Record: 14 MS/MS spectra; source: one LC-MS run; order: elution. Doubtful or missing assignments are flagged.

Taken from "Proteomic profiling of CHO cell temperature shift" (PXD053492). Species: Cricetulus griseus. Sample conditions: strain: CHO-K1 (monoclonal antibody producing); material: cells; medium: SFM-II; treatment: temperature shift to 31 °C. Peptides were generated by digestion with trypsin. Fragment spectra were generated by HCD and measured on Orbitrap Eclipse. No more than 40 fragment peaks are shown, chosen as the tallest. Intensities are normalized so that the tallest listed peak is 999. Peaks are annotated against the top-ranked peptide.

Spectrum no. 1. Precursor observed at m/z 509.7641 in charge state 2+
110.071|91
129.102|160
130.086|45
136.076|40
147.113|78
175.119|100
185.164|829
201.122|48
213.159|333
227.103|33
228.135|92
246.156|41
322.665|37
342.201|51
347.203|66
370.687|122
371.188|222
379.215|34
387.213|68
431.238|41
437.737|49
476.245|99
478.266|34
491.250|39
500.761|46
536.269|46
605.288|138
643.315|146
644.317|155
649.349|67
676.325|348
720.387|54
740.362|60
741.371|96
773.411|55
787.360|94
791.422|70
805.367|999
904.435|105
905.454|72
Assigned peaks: {"y1+": 175.119, "y2+": 246.156, "y3+": 347.203, "y4+": 476.245, "y5+": 605.288, "y6+": 676.325, "y7+": 805.367, "y8+": 904.435, "b2+": 213.159, "b3+": 342.201, "y7-H2O+": 787.360, "a2+": 185.164}
Leading candidate: LVEAEETAR with an M+1 precursor, confident
Chemical formula: C42H72N12O17; Intensity explained: 60%; Neutral mass: 1017.514 Da (M+1 peak); Residues the ladder does not order: none

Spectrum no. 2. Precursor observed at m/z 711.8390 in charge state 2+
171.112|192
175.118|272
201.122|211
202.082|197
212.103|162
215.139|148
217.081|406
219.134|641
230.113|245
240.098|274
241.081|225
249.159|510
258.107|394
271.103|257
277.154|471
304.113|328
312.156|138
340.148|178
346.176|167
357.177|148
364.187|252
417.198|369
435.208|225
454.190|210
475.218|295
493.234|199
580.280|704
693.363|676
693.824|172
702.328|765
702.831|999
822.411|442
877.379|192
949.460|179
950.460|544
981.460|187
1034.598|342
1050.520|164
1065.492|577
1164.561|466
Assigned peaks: {"y1+": 175.118, "y5+": 580.280, "y6+": 693.363, "y7+": 822.411, "y8+": 950.460, "y9+": 1065.492, "y10+": 1164.561, "b2+": 258.107, "b3+": 357.177, "b2-H2O+": 240.098, "b2-NH3+": 241.081, "b3-NH3+": 340.148, "b4-H2O+": 454.190, "a2+": 230.113, "parent-H2O++": 702.328, "parent-NH3++": 702.831, "LS internal": 201.122, "SN internal": 202.082}
Leading candidate: QEVDQELSNGFR with an M+1 precursor, confident
Chemical formula: C59H92N18O23; Intensity explained: 56%; Neutral mass: 1421.663 Da (M+1 peak); Residues the ladder does not order: Q1-E2, S8-F11

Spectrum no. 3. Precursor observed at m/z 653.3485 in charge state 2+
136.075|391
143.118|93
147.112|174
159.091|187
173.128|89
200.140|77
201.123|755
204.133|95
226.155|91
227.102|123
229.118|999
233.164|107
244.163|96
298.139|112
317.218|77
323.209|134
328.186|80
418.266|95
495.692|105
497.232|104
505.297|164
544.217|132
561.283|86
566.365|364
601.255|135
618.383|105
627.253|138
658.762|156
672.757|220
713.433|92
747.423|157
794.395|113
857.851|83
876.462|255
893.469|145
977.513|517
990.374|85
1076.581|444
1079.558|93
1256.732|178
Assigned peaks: {"y1+": 147.112, "y2+": 204.133, "y3+": 317.218, "y4+": 418.266, "y5+": 505.297, "y6+": 618.383, "y7+": 747.423, "y8+": 876.462, "y9+": 977.513, "y10+": 1076.581, "b2+": 229.118, "b3+": 328.186, "a2+": 201.123}
Leading candidate: VEVTEELSTLGK with an M+1 precursor, confident
Chemical formula: C56H97N13O22; Intensity explained: 51%; Neutral mass: 1304.682 Da (M+1 peak); Residues the ladder does not order: V1-E2

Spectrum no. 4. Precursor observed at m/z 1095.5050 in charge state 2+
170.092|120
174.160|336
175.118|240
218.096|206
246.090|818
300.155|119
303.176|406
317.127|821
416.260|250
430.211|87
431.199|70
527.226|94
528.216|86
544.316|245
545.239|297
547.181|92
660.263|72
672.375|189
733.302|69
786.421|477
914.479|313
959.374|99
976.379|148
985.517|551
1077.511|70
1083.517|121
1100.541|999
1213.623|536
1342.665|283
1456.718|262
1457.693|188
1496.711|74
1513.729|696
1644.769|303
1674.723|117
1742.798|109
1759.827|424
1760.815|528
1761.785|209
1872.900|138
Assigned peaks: {"y1+": 175.118, "y2+": 303.176, "y3+": 416.260, "y4+": 544.316, "y5+": 672.375, "y6+": 786.421, "y7+": 914.479, "y8+": 985.517, "y9+": 1100.541, "y10+": 1213.623, "y11+": 1342.665, "y12+": 1456.718, "y13+": 1513.729, "y14+": 1644.769, "y16+": 1872.900, "b2+": 246.090, "b3+": 317.127, "b4+": 430.211, "b5+": 545.239, "b7+": 733.302, "b9+": 976.379, "y9-NH3+": 1083.517, "y13-NH3+": 1496.711, "b5-H2O+": 527.226, "b5-NH3+": 528.216, "a2+": 218.096, "ALD internal": 300.155}
Leading candidate: NMALDMGNEIDAQNQQIQR with an M+1 precursor, confident
Chemical formula: C87H145N29O33S2; Intensity explained: 78%; Neutral mass: 2188.995 Da (M+1 peak); Residues the ladder does not order: N1-M2

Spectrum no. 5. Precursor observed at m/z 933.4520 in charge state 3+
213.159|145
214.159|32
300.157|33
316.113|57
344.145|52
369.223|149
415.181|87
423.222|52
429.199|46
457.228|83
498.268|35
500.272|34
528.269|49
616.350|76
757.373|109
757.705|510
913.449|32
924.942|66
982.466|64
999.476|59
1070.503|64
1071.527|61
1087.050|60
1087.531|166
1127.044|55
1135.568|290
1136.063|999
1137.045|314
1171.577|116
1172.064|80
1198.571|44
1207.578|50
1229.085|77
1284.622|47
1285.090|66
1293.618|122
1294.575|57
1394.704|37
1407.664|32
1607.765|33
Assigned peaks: {"y3+": 369.223, "y4+": 498.268, "y9+": 999.476, "y10+": 1070.503, "y11+": 1207.578, "y13+": 1407.664, "y17++": 924.942, "y18++": 982.466, "y20++": 1087.531, "y21++": 1136.063, "y22++": 1171.577, "y23++": 1229.085, "y24++": 1293.618, "b2+": 213.159, "b4+": 457.228, "b5+": 528.269, "y21-H2O++": 1127.044, "y24-NH3++": 1285.090, "a5+": 500.272, "EDA internal": 316.113, "VED internal": 344.145, "VEDA internal": 415.181}
Leading candidate: IVEDAPPIDLQAEAQ[Deamidated]HASGEVEEPPR, likely; or IVEDAPPIDLQ[Deamidated]AEAQHASGEVEEPPR, unlikely
Too few site-determining ions to place the modification firmly.
Neutral mass: 2797.334 Da

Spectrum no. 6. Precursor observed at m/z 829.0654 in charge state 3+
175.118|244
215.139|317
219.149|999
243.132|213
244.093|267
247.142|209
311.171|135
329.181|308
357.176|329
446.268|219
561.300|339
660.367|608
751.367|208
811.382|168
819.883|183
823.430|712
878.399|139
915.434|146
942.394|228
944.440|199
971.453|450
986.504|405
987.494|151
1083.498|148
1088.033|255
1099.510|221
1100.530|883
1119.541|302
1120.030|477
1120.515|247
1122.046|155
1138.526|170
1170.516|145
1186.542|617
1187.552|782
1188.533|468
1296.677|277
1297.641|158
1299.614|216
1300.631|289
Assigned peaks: {"y1+": 175.118, "y4+": 446.268, "y5+": 561.300, "y6+": 660.367, "y7+": 823.430, "y8+": 986.504, "y9+": 1100.530, "y11+": 1296.677, "y20++": 1119.541, "b2+": 247.142, "b11+": 1188.533, "y9-NH3+": 1083.498, "b11-H2O+": 1170.516, "a2+": 219.149, "PVN internal": 311.171}
Leading candidate: FVDGLM[Oxidation]IHSGDPVNYYVDTAVR with an M+1 precursor, probable
Chemical formula: C111H166N28O35S; Intensity explained: 47%; Neutral mass: 2484.174 Da (M+1 peak); Residues the ladder does not order: F1-V2, D3-D11, P12-V13, T19-V21

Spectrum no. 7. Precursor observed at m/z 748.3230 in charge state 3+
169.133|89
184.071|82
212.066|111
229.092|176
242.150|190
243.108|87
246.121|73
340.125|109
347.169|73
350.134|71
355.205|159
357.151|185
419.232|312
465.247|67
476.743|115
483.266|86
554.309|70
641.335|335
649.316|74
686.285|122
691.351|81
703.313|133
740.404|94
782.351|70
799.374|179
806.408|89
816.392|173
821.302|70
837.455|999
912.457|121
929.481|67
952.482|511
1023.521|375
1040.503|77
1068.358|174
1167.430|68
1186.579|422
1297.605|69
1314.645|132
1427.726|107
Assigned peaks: {"y2+": 243.108, "y7+": 821.302, "y9+": 1068.358, "y10+": 1167.430, "y3-H2O+": 340.125}
Leading candidate: GILGYTEDQVVSC[Carbamidomethyl]DFNSDSH, possible
Neutral mass: 2241.947 Da

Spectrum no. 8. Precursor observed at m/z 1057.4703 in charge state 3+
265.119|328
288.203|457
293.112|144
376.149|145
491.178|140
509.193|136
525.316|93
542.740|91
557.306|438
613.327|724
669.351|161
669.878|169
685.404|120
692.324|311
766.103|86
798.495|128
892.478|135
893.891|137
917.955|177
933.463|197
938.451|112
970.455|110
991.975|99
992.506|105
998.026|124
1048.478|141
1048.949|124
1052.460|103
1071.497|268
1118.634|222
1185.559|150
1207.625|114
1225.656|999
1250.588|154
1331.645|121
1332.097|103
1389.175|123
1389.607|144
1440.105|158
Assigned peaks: {"y2+": 288.203, "y5+": 557.306, "y6+": 685.404, "y7+": 798.495, "y11+": 1225.656, "y11++": 613.327, "y12++": 669.878, "y16++": 917.955, "y18++": 1071.497, "y20++": 1185.559, "b2+": 293.112, "b4+": 509.193, "y11-H2O+": 1207.625, "b3-H2O+": 376.149, "b4-H2O+": 491.178, "a2+": 265.119}
Leading candidate: EYTDYEDLC[Carbamidomethyl]FDSYMIPTNDLKPGDLR, probable
Chemical formula: C139H204N32O49S2; Mass error: -0.2 ppm; Intensity explained: 60%; Neutral mass: 3169.389 Da; Residues the ladder does not order: E1-Y2, T3-D4, Y5-E6, D7-L8, C9-F10, D11-M14, P16-D19, P22-D24, L25-R26

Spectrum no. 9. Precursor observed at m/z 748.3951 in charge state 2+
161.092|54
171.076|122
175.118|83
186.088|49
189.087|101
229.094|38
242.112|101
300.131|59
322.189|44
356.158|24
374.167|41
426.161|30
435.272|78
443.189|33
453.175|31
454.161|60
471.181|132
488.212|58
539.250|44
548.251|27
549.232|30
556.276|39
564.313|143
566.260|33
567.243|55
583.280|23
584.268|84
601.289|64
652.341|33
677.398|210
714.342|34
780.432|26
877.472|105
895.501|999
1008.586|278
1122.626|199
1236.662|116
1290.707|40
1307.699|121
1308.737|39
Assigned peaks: {"y1+": 175.118, "y2+": 322.189, "y3+": 435.272, "y4+": 564.313, "y5+": 677.398, "y7+": 895.501, "y8+": 1008.586, "y9+": 1122.626, "y10+": 1236.662, "y11+": 1307.699, "b2+": 189.087, "b4+": 374.167, "b5+": 488.212, "b6+": 601.289, "b2-H2O+": 171.076, "b3-H2O+": 242.112, "b4-H2O+": 356.158, "b5-NH3+": 471.181, "b6-H2O+": 583.280, "b6-NH3+": 584.268, "a2+": 161.092, "AN internal": 186.088, "NN internal": 229.094, "ANN internal": 300.131}
Leading candidate: STANNLFALELFR, confident
Chemical formula: C68H106N18O20; Mass error: -5.0 ppm; Intensity explained: 83%; Neutral mass: 1494.776 Da; Residues the ladder does not order: S1-T2, F7-A8

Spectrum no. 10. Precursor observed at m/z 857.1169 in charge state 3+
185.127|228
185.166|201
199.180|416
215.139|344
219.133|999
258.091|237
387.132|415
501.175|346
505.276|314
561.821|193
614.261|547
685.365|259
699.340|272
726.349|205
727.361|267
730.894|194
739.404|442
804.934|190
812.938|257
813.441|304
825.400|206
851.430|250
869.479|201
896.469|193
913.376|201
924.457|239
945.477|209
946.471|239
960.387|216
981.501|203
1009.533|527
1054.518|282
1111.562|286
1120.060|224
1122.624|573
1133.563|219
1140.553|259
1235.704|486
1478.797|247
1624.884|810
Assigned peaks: {"y2+": 219.133, "y8+": 945.477, "b2+": 185.127, "b6+": 685.365, "b9+": 1009.533, "b9++": 505.276, "b10+": 1122.624, "b10++": 561.821, "b11+": 1235.704, "b13++": 739.404, "b14+": 1624.884, "b14++": 812.938, "b13-NH3++": 730.894, "b18-NH3++": 1054.518, "parent-NH3+++": 851.430, "LT internal": 215.139, "PC[Carbamidomethyl] internal": 258.091, "PC[Carbamidomethyl]E internal": 387.132, "PC[Carbamidomethyl]EN internal": 501.175, "PC[Carbamidomethyl]ENL internal": 614.261, "b14++ 13C": 813.441}
Leading candidate: ALSQERPQVLLNQFPC[Carbamidomethyl]ENLLTV, probable
Chemical formula: C113H185N31O35S; Mass error: -3.2 ppm; Intensity explained: 65%; Neutral mass: 2568.329 Da; Residues the ladder does not order: A1-L2, S3-R6, P7-V9, N12-Q13, P15-L20, T21-V22

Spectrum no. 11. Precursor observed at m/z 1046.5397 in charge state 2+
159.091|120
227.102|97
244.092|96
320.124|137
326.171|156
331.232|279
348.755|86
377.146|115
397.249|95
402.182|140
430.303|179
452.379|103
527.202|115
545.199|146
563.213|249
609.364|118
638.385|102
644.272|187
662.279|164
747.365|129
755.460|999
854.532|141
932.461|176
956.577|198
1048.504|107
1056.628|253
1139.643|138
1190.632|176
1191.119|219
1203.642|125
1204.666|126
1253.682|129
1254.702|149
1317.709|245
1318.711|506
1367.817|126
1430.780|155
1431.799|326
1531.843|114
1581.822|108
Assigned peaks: {"y3+": 331.232, "y4+": 430.303, "y7+": 755.460, "y8+": 854.532, "y10+": 1056.628, "y12+": 1317.709, "y13+": 1430.780, "b2+": 320.124, "b3+": 377.146, "b5+": 563.213, "b6+": 662.279, "b5-H2O+": 545.199, "b6-H2O+": 644.272, "PE internal": 227.102, "GAD internal": 244.092, "VPE internal": 326.171, "PEVVLA internal": 609.364, "immonium W": 159.091}
Leading candidate: TW[Dioxidation]GADVINM[Oxidation]TTVPEVVLAK, probable
Chemical formula: C92H150N22O31S; Mass error: +4.3 ppm; Intensity explained: 52%; Neutral mass: 2091.065 Da; Residues the ladder does not order: T1-W2, A4-D5, N8-M9, P13-V15, L17-K19

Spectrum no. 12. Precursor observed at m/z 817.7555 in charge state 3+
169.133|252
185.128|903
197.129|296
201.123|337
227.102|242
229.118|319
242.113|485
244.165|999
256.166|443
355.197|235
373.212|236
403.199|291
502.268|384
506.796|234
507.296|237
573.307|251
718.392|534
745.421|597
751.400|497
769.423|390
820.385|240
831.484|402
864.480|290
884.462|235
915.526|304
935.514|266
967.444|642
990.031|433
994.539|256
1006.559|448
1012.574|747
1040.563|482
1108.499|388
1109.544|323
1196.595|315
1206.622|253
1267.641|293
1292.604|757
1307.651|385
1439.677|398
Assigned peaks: {"y2+": 244.165, "y7+": 745.421, "y7++": 373.212, "y9+": 915.526, "y10+": 1012.574, "y10++": 506.796, "b2+": 185.128, "b3+": 256.166, "b10+": 967.444, "b13+": 1292.604, "b14+": 1439.677, "APAY internal": 403.199, "y10++ 13C": 507.296}
Leading candidate: IAAFADAAVDPIDFPVAPAYAVPK + a sodium ion in place of a proton (+21.982 Da) (site open), possible
Neutral mass: 2450.245 Da

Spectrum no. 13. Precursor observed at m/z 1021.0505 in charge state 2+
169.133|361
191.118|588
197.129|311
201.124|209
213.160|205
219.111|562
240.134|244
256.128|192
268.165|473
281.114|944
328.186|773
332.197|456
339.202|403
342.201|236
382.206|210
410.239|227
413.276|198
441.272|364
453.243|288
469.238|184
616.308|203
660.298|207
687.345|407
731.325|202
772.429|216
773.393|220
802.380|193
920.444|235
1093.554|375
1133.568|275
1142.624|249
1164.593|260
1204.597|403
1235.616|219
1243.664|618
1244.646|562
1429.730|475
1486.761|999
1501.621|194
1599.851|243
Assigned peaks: {"y6+": 772.429, "y9+": 1142.624, "y10+": 1243.664, "y11+": 1429.730, "y12+": 1486.761, "y13+": 1599.851, "b2+": 213.160, "b3+": 328.186, "b4+": 441.272, "a4+": 413.276, "DLL internal": 342.201}
Leading candidate: LVDLLGWTQELQDLIQR with an M+1 precursor, probable
Chemical formula: C92H150N24O28; Intensity explained: 32%; Neutral mass: 2040.086 Da (M+1 peak); Residues the ladder does not order: L1-V2, Q9-L11, Q12-R17

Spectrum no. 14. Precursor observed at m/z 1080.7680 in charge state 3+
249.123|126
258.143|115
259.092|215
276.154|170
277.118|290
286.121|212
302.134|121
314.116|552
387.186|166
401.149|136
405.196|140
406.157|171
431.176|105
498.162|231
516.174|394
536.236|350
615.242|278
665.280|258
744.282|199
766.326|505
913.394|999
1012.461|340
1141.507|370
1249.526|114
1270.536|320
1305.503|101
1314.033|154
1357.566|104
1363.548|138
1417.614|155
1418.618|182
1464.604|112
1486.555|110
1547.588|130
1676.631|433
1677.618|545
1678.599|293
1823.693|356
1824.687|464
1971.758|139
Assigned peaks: {"y2+": 276.154, "y3+": 405.196, "y4+": 536.236, "y5+": 665.280, "y6+": 766.326, "y7+": 913.394, "y8+": 1012.461, "y9+": 1141.507, "y10+": 1270.536, "y11+": 1417.614, "b3+": 314.116, "b4+": 401.149, "b5+": 516.174, "b6+": 615.242, "b7+": 744.282, "b15+": 1823.693, "y2-H2O+": 258.143, "y3-H2O+": 387.186, "b5-H2O+": 498.162, "a3+": 286.121, "FT internal": 249.123, "EE internal": 259.092, "EF internal": 277.118, "VSD internal": 302.134, "FEE internal": 406.157, "SDVE internal": 431.176, "y11+ 13C": 1418.618, "b15+ 13C": 1824.687}
Leading candidate: C[Pyro-carbamidomethyl]AVSDVEMQEHYDEFFEEVFTEMEEK, likely
Neutral mass: 3239.282 Da